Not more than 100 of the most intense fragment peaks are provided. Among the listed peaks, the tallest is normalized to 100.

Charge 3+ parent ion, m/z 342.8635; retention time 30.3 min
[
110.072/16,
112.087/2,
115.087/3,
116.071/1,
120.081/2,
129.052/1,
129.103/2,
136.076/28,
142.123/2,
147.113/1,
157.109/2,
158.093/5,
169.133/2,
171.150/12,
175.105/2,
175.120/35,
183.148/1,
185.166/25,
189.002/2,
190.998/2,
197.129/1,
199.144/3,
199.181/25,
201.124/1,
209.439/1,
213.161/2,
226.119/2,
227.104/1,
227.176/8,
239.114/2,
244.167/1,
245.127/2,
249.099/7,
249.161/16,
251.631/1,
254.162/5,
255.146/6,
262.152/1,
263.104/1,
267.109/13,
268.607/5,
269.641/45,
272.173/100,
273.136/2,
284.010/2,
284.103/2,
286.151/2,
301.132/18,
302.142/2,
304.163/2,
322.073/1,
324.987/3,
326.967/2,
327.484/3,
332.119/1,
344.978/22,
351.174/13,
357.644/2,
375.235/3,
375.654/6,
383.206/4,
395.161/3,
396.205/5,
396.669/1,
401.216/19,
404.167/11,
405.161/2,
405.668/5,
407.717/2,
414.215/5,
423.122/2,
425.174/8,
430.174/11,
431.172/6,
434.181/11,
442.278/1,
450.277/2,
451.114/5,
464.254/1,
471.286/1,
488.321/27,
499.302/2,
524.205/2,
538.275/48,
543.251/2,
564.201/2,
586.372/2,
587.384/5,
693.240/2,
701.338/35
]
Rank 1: VLLYHEPR, firm, 99%
Modifications: none
Molecular formula: C48H75N13O12
Precursor error: +2.8 ppm
Intensity explained: 68%
Backbone bonds with an ion: 7 of 7
Organism: Homo sapiens
Stretches of unproven order: none
Annotation: 175.120 -> y1 +R, 272.173 -> y2 +P, 401.216 -> y3 +E, 538.275 -> y4 +H, 269.641 -> y4++, 701.338 -> y5 +Y, 351.174 -> y5++, 407.717 -> y6++ +L, 464.254 -> y7++ +L, 213.161 -> b2 +VL, 157.109 -> y1-H2O, 158.093 -> y1-NH3, 254.162 -> y2-H2O, 255.146 -> y2-NH3, 383.206 -> y3-H2O, 185.166 -> a2, 199.181 -> int LL-CO, 227.104 -> int EP, 227.176 -> int LL, 239.114 -> int HE-CO, 249.099 -> int HE-H2O, 267.109 -> int HE, 273.136 -> int YH-CO, 301.132 -> int YH, 414.215 -> int LYH, 430.174 -> int YHE, 110.072 -> immonium H, 112.087 -> immonium R-NH3, 136.076 -> immonium Y

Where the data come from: Organism: Homo sapiens. Proteins were digested with trypsin. The data were collected using HCD fragmentation.